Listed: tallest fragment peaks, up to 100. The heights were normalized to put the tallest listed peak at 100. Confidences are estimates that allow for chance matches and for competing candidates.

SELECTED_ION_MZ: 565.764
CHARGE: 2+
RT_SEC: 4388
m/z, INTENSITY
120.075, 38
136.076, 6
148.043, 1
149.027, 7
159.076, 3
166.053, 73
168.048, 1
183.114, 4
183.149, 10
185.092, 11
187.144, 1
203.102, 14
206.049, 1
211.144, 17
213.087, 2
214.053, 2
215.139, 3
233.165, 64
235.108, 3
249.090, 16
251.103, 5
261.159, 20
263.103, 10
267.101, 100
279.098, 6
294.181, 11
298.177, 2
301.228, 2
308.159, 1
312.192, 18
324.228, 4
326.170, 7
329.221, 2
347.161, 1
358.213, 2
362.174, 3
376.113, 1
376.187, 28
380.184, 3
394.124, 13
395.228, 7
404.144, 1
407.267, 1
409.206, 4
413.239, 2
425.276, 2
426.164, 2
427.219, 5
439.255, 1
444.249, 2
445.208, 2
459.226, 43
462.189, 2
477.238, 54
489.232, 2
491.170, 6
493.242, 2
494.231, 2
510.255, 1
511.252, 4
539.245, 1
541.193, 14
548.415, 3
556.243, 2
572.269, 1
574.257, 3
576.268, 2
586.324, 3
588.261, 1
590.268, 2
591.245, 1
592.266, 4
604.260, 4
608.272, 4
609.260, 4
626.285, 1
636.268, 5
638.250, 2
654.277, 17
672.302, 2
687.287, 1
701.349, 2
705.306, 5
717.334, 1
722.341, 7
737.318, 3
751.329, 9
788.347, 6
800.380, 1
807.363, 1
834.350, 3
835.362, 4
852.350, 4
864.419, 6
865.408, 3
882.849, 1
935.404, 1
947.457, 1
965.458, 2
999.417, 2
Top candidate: LFDYDPLTM(ox)
Reliability: 99%
Molecular formula: C52H75N9O17S
Monoisotopic mass: 1129.5002 Da
Bond coverage: 7 of 8
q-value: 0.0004
Protein match: RIMS-binding protein 2 (RIMBP2, O15034)
Species: Homo sapiens
Neutral mass: 1129.513 Da
Explained peaks: 166.053 is y(1); 267.101 is y(2); 380.184 is y(3); 477.238 is y(4); 592.266 is y(5); 261.159 is b(2); 376.187 is b(3); 539.245 is b(4); 654.277 is b(5); 751.329 is b(6); 864.419 is b(7); 965.458 is b(8); 148.043 is y(1)-H2O; 203.102 is y(2)-CH4SO; 249.090 is y(2)-H2O; 362.174 is y(3)-H2O; 413.239 is y(4)-CH4SO; 459.226 is y(4)-H2O; 574.257 is y(5)-H2O; 737.318 is y(6)-H2O; 852.350 is y(7)-H2O; 999.417 is y(8)-H2O; 636.268 is b(5)-H2O; 947.457 is b(8)-H2O; 233.165 is a(2); 511.252 is a(4); 626.285 is a(5); 183.149 is int PL-CO; 185.092 is int DP-CO; 187.144 is int LT-CO; 211.144 is int PL; 213.087 is int DP; 215.139 is int LT; 235.108 is int FD-CO; 251.103 is int DY-CO; 263.103 is int FD; 279.098 is int DY; 294.181 is int PLT-H2O; 312.192 is int PLT; 326.170 is int DPL; 394.124 is int DYD; 426.164 is int FDY; 427.219 is int DPLT; 489.232 is int YDPL; 541.193 is int FDYD; 136.076 is immonium Y

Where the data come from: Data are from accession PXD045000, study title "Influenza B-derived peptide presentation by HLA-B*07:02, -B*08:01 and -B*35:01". The sample was taken from Homo sapiens. The sample: strain: C1R.B*35:01; material: B-lymphoblastoid cells; genotype: transfected with HLA-B*35:01; treatment: uninfected; extract: HLA class I peptides immunopurified with W6/32 antibody; fraction: pool 6. No protease digestion was performed before the peptides were measured. Acquisition was done on Q Exactive.